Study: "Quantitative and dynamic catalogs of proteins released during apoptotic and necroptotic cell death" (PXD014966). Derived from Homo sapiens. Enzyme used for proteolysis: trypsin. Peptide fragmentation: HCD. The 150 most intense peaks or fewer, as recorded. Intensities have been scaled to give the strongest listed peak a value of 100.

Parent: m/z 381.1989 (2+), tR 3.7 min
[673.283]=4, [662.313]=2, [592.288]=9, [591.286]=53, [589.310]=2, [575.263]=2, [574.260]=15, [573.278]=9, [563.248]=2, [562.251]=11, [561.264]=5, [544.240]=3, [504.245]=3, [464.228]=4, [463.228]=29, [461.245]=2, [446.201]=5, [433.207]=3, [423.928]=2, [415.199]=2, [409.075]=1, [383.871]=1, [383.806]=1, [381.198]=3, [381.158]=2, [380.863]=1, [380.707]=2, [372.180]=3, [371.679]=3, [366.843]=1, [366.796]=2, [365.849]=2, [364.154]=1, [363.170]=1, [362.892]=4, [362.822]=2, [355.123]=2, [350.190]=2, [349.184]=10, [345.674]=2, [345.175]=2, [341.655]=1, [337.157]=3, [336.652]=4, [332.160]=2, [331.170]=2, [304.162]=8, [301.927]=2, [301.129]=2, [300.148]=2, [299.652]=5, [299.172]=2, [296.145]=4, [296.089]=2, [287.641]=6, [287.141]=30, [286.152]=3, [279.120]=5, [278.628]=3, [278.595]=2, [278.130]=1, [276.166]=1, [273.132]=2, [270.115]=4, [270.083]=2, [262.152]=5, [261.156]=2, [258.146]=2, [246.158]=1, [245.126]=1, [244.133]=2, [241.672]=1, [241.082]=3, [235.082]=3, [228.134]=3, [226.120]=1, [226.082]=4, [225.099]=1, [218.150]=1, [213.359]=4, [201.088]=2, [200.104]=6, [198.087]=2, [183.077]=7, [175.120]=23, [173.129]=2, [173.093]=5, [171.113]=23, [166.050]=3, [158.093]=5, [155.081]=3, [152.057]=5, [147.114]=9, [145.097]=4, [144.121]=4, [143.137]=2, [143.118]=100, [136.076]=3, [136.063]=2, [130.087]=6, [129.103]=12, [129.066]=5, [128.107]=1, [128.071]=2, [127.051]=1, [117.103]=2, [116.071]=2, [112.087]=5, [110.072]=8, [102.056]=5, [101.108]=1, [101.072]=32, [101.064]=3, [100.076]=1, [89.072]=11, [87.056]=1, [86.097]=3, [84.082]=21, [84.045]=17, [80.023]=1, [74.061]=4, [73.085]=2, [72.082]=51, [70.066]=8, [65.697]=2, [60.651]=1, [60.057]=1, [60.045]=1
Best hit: AVQNSSR (95%)
Formula: C29H52N12O12
Calculated mass: 760.3828 Da
Error: +0.6 ppm
Intensity explained: 60%
Bond coverage: 5 of 6
Species: Homo sapiens
Order not fixed by the main ion series: A1-V2
Ions assigned: 175.120: y1; 262.152: y2; 349.184: y3; 463.228: y4; 591.286: y5; 296.145: y5^2+; 171.113: b2; 299.172: b3; 158.093: y1-NH3; 245.126: y2-NH3; 331.170: y3-H2O; 332.160: y3-NH3; 446.201: y4-NH3; 573.278: y5-H2O; 574.260: y5-NH3; 287.141: y5-H2O^2+; 143.118: a2; 381.198: parent^2+; 228.134: internal VQ; 60.045: Imm-S; 72.082: Imm-V; 84.045: Imm-Q-NH3; 87.056: Imm-N; 101.072: Imm-Q; 112.087: Imm-R-NH3; 73.085: Imm-V isotope; 144.121: a2 isotope; 287.641: y5-H2O^2+ isotope; 350.190: y3 isotope; 464.228: y4 isotope; 575.263: y5-NH3 isotope; 592.288: y5 isotope